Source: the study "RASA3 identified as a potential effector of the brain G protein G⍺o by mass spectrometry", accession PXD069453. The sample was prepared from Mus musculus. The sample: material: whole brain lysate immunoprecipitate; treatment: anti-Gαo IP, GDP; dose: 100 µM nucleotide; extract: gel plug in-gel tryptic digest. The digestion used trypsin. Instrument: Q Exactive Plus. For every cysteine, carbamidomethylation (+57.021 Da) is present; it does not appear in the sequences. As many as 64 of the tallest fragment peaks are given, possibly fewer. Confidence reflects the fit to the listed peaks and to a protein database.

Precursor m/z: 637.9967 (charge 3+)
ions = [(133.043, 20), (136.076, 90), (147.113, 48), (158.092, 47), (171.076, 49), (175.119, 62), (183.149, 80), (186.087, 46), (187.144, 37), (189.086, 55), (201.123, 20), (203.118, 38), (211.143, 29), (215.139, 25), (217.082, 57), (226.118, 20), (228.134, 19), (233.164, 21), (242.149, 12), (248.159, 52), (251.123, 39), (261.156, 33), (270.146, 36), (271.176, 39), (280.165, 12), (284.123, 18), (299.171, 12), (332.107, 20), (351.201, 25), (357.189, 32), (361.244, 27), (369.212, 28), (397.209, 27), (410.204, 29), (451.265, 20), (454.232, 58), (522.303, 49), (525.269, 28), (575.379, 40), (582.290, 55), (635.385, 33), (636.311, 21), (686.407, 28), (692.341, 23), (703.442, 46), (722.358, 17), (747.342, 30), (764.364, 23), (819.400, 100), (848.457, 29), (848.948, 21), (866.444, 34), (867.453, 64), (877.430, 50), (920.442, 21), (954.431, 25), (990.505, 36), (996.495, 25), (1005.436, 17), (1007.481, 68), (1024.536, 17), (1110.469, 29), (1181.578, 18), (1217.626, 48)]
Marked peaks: 147.113 (y1+), 248.159 (y2+), 361.244 (y3+), 575.379 (y5+), 703.442 (y6+), 848.457 (y15++), 217.082 (b2+), 332.107 (b3+), 1110.469 (b10+), 686.407 (y6-NH3+), 1005.436 (b9-H2O+), 189.086 (a2+), 136.076 (Y immonium)
Possible sequences:
  TDDYGRDLSSVQTLLTK (80%)